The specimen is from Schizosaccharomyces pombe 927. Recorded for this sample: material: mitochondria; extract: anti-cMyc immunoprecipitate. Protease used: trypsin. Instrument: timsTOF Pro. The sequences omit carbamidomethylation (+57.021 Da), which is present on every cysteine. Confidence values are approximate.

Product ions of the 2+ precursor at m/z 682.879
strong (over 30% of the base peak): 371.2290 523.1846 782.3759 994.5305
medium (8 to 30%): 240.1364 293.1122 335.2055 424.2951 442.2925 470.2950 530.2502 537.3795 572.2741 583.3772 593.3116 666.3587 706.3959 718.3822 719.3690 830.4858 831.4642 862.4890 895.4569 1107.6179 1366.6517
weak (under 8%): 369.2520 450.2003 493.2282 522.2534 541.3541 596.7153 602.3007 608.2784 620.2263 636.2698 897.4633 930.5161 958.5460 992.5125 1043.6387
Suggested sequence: EKLVLPYM(+15.99)DIK (high)
Matched intensity: 55%
Protein: Probable isocitrate dehydrogenase [NADP], mitochondrial (idp1, O14254)
Precursor neutral mass: 1363.743 Da
Peak labels: y6 (782.3759), internal PYM(+15.99)D (523.1846), y8 (994.5305), b3 (371.2290), y7 (895.4569), b4 (470.2950), b5 (583.3772), y7-CH4SO (831.4642), y9 (1107.6179), b2-H2O (240.1364), y4 (522.2534), internal PYM(+15.99)DI (636.2698)